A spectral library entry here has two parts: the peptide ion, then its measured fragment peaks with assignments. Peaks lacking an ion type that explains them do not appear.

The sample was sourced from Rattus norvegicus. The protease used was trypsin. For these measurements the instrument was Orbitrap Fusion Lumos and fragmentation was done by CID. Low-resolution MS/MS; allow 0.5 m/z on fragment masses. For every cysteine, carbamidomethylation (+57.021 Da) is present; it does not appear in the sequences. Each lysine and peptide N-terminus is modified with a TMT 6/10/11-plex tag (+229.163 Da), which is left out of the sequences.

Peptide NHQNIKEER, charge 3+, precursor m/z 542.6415
1) 175.2: I = 8 = y1
2) 304.2: I = 32 = y2
3) 344.2: I = 5 = b1
4) 362.3: I = 6 = b4++
5) 433.3: I = 8 = y3
6) 452.6: I = 4 = y5++
7) 481.2: I = 6 = b2
8) 484.7: I = 10 = b8+++
9) 509.5: I = 11 = y6++
10) 537.0: I = 60 = parent-H2O+++
11) 597.4: I = 11 = b6++
12) 642.0: I = 10 = y8++
13) 662.0: I = 100 = b7++
14) 717.5: I = 9 = b8-H2O++
15) 726.6: I = 66 = b8++
Confidence in the match: high, 99%

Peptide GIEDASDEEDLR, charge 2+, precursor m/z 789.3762
1) 288.2: I = 43 = y2
2) 400.3: I = 3 = b2
3) 403.2: I = 3 = y3
4) 529.3: I = 9 = b3
5) 532.2: I = 5 = y4
6) 643.3: I = 4 = y5-H2O
7) 644.3: I = 50 = b4
8) 661.3: I = 26 = y5
9) 662.3: I = 2 = y5 isotope
10) 715.4: I = 5 = b5
11) 776.3: I = 3 = y6
12) 780.3: I = 14 = parent-H2O++
13) 802.4: I = 4 = b6
14) 863.5: I = 2 = y7
15) 917.4: I = 42 = b7
16) 934.4: I = 40 = y8
17) 935.3: I = 3 = y8 isotope
18) 1046.5: I = 9 = b8
19) 1049.4: I = 8 = y9
20) 1175.5: I = 8 = b9
21) 1178.5: I = 4 = y10
22) 1290.6: I = 100 = b10
23) 1403.7: I = 5 = b11
Confidence in the match: high, 99%

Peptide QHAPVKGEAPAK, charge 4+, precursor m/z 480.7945
1) 248.3: I = 16 = b2++
2) 272.8: I = 27 = y3++
3) 283.8: I = 22 = b3++
4) 376.2: I = 12 = y1
5) 436.1: I = 22 = b8+++
6) 447.3: I = 10 = y2
7) 452.5: I = 64 = y9+++
8) 459.8: I = 100 = b9+++
9) 495.3: I = 13 = b2
10) 544.3: I = 32 = y3
11) 545.3: I = 7 = y3 isotope
12) 566.3: I = 19 = b3
13) 567.4: I = 5 = b3 isotope
14) 615.4: I = 7 = y4
15) 653.5: I = 9 = b8++
16) 677.9: I = 39 = y9++
17) 688.9: I = 30 = b9++
Confidence in the match: high, 99%

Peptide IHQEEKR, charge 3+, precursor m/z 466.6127
1) 175.1: I = 15 = y1
2) 266.7: I = 100 = y2++
3) 304.7: I = 11 = b3++
4) 331.3: I = 43 = y3++
5) 343.3: I = 14 = b1
6) 369.3: I = 12 = b4++
7) 434.1: I = 63 = b5++
8) 460.9: I = 61 = parent-H2O+++
9) 480.3: I = 23 = b2
10) 528.4: I = 44 = y6++
11) 612.5: I = 71 = b6++
12) 737.4: I = 23 = b4
13) 866.5: I = 31 = b5
Confidence in the match: high, 99%